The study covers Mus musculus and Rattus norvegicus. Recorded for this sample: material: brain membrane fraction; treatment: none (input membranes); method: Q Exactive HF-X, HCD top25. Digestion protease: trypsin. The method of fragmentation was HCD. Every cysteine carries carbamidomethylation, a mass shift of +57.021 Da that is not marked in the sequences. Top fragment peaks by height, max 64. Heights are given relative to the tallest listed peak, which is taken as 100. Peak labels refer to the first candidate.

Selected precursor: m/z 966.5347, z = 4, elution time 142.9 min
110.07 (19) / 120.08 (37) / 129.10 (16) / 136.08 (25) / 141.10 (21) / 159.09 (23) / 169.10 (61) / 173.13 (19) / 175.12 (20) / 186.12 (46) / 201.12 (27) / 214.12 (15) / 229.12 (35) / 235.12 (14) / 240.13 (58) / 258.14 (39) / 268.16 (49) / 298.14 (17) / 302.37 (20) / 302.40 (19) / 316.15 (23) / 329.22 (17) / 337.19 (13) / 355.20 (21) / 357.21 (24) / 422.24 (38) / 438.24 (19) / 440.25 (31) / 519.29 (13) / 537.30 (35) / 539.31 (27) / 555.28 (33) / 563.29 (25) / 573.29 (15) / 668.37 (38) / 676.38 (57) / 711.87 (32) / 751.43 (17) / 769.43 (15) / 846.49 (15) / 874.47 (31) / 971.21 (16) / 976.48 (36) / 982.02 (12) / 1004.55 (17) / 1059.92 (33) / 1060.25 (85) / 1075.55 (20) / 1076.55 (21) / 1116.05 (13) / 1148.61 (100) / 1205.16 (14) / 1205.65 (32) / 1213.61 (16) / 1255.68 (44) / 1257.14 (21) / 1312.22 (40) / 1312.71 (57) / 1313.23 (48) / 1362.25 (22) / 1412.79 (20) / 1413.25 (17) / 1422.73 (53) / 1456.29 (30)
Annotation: 175.12 [y1+], 563.29 [y5+], 676.38 [y6+], 976.48 [y9+], 1075.55 [y10+], 1422.73 [y13+], 711.87 [y13++], 982.02 [y18++], 1148.61 [y21++], 1205.16 [y22++], 1255.68 [y23++], 1312.22 [y24++], 1059.92 [y30+++], 258.14 [b3+], 357.21 [b4+], 573.29 [b6+], 240.13 [b3-H2O+], 555.28 [b6-H2O+], 329.22 [a4+], 268.16 [internal PAV], 298.14 [internal VES-H2O], 316.15 [internal VES], 355.20 [internal PAVS], 110.07 [immonium H], 120.08 [immonium F], 1060.25 [y30+++ M+1], 1076.55 [y10+ M+1], 1205.65 [y22++ M+1], 1312.71 [y24++ M+1], 1313.23 [y24++ M+2]
Candidate: ASVVESIPAVSTVITLPHVIAENIPLHVNADLPSFGR
Reliability: 90%
PTMs: none
Explained intensity: 57%
Protein match: Trafficking protein particle complex subunit 11 (Trappc11, B2RXC1)
Protein's organism: Mus musculus
Stretches of unproven order: A1-V3, E5-S6, P8-V13, P17-V19, I20-I24, P25-H27, N29-D31, P33-G36